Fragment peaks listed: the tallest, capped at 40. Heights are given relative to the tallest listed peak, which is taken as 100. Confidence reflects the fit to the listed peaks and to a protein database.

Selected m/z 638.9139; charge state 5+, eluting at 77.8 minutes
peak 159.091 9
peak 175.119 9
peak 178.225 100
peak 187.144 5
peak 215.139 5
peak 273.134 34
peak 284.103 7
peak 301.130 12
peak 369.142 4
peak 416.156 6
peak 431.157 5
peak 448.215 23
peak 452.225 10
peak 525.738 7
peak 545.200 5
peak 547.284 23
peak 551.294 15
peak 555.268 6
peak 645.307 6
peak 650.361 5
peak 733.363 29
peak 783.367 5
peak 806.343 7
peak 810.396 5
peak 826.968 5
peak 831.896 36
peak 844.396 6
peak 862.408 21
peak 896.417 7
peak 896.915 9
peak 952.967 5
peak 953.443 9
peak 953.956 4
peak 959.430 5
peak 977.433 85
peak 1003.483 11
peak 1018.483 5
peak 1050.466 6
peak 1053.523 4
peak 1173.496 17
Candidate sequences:
  QEQFKPAEQVTLEPFERDHAC[+57.0215]VVGGYR (0.90)
PTMs: carbamidomethylation on C21 | Elemental formula: C140H212N40O44S | Backbone bonds with an ion: 12 of 26 | Cleavage: one end was not made by the enzyme | Residues whose order the peaks leave open: Q1-V10, F15-E16, R17-D18, H19-A20, G24-Y26
Identified fragments: [(175.119, "y1+"), (452.225, "y4+"), (551.294, "y5+"), (650.361, "y6+"), (810.396, "y7+"), (1018.483, "y9+"), (645.307, "y11++"), (783.367, "y13++"), (831.896, "y14++"), (896.417, "y15++"), (952.967, "y16++"), (1003.483, "y17++"), (369.142, "b3-NH3+"), (896.915, "y15++ isotope")]

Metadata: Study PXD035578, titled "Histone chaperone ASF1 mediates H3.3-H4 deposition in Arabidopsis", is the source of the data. Material from Arabidopsis thaliana was analysed. Sample details: strain: Col-0; method: IP-MS, 140 min gradient, Orbitrap. The digest was prepared with trypsin. Fragmentation was done with HCD.